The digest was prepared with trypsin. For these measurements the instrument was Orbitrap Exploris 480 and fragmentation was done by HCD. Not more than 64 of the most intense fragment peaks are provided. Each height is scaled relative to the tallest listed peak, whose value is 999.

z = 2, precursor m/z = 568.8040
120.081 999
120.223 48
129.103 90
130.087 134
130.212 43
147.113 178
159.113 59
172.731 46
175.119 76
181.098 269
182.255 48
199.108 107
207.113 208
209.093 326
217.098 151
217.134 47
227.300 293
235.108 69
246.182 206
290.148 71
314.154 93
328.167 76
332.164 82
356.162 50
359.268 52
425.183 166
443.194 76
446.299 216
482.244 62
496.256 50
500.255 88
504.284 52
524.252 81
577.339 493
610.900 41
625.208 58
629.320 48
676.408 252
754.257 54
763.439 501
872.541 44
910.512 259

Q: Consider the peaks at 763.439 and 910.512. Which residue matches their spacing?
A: The residue mass of phenylalanine (F) is 147.068, which matches the gap of 147.073.

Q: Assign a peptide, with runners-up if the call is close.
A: EPFSVMSIVK, 99%

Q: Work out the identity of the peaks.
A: 120.08 Imm-F; 763.44 y(7); 577.34 y(5); 209.09 b(2)-H2O; 910.51 y(8); 676.41 y(6); 446.30 y(4); 207.11 int FS-CO; 246.18 y(2); 147.11 y(1); 217.10 int FS-H2O; 130.09 y(1)-NH3; 199.11 a(2); 129.10 y(1)-H2O; 332.16 int PFS; 443.19 b(4)-H2O; 235.11 int FS; 504.28 y(9)(2+); 359.27 y(3); 356.16 b(3)-H2O

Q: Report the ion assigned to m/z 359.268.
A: Ion: y(3). m/z: 359.268. Corresponds to the last 3 residues (IVK), charge 1+.

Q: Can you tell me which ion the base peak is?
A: The signal at m/z 120.081 is annotated Imm-F: the immonium ion of phenylalanine.